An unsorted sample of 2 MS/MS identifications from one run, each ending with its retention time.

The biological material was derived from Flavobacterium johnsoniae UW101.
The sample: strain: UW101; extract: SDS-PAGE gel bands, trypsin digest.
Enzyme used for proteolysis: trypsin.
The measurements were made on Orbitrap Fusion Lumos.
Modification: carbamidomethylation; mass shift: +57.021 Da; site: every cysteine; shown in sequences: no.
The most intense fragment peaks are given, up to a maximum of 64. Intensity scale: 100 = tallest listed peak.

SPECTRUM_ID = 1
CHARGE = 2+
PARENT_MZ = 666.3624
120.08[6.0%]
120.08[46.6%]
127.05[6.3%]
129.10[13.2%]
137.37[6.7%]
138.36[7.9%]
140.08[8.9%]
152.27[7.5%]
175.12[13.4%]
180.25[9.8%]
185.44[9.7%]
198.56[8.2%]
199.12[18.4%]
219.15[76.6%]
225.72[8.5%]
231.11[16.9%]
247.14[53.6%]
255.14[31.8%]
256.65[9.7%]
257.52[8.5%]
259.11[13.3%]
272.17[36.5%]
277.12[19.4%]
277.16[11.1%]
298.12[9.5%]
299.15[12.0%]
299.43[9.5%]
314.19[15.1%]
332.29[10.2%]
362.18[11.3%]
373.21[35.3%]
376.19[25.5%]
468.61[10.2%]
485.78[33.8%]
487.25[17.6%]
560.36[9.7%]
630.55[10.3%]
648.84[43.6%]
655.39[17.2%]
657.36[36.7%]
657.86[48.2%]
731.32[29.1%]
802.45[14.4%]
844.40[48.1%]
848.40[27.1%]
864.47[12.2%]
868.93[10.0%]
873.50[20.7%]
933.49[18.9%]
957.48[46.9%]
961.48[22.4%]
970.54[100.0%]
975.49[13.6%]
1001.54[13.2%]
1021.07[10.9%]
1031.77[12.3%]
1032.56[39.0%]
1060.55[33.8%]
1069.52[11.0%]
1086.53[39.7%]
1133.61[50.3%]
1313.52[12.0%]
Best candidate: [+42.0106]-RYPAFGNLVPR, 90%
Explained peaks:
ion	m/z
y9	970.54
y10	1133.61
precursor-H2O++ isotope	657.86
F immonium	120.08
a9	1032.56
precursor-H2O++	657.36
y2	272.17
y9++	485.78
b9	1060.55
y2-NH3	255.14
b7	848.40
b8	961.48
a8	933.49
b1	199.12
y6	655.39
y7	802.45
y1	175.12
b2	362.18
Retention time: 40.1 min

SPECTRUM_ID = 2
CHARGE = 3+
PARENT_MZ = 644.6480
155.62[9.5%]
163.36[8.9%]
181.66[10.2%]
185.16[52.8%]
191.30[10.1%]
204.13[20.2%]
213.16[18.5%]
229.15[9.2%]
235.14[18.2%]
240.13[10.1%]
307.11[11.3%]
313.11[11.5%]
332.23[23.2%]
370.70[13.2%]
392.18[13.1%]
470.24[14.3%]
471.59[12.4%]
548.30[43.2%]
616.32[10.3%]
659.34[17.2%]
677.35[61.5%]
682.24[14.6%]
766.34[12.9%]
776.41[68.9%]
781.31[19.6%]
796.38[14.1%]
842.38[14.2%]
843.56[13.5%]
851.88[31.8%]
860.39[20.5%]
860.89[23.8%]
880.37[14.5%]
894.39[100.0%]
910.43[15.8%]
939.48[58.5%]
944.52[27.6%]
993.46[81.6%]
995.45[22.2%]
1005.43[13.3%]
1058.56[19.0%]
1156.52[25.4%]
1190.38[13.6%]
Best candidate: IVEDHN[+0.9840]GQVYVESEKGK, 90%
Explained peaks:
ion	m/z
b8	894.39
b9	993.46
y7	776.41
y6	677.35
y8	939.48
a2	185.16
y5	548.30
y15-NH3++	851.88
b10	1156.52
y15++ isotope	860.89
y3	332.23
y15++	860.39
y2	204.13
b2	213.16
y6-H2O	659.34
y8++	470.24
YVE internal	392.18
b7	766.34
Retention time: 23.4 min